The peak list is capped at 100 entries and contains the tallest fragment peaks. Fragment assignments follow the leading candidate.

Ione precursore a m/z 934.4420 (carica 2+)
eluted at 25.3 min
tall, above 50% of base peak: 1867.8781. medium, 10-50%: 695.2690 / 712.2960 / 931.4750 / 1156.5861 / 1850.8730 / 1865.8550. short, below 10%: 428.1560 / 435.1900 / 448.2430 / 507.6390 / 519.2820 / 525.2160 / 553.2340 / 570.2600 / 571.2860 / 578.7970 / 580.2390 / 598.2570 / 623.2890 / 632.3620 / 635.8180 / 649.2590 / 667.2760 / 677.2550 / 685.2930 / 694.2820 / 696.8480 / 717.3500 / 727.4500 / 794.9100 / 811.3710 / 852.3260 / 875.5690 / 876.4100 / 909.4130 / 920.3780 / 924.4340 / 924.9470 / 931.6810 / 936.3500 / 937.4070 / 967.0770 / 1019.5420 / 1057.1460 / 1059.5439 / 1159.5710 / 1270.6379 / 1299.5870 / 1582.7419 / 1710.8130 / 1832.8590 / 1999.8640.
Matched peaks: 435.1900 = b4, 448.2430 = y4, 519.2820 = y5, 570.2600 = a5, 578.7970 = y11++, 580.2390 = b5-H2O, 598.2570 = b5, 632.3620 = y6, 635.8180 = y12++, 694.2820 = b6-H2O, 695.2690 = b6-NH3, 712.2960 = b6, 717.3500 = y13++, 909.4130 = a8, 920.3780 = b8-NH3, 931.4750 = y9, 937.4070 = b8, 1059.5439 = y10, 1156.5861 = y11, 1270.6379 = y12, 1867.8781 = precursor
Hits:
- GTFEYNPQPSDLATAEK (confidence 99%)
Modified residues: none
Chemical formula: C82H122N20O30
Bonds covered: 8 of 16
Neutral mass: 1866.869 Da

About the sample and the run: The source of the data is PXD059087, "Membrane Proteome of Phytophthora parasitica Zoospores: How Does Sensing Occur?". The sample was taken from Phytophthora nicotianae. The sample: material: zoospore flagella membrane fraction; time: zoospore stage; medium: V8 liquid medium, then 2% water agar for 7 days, zoospores released in water; extract: membrane-enriched (Mem-PER), SDS-PAGE gel band in-gel tryptic digest. Cleavage enzyme: trypsin. Acquired on timsTOF Pro.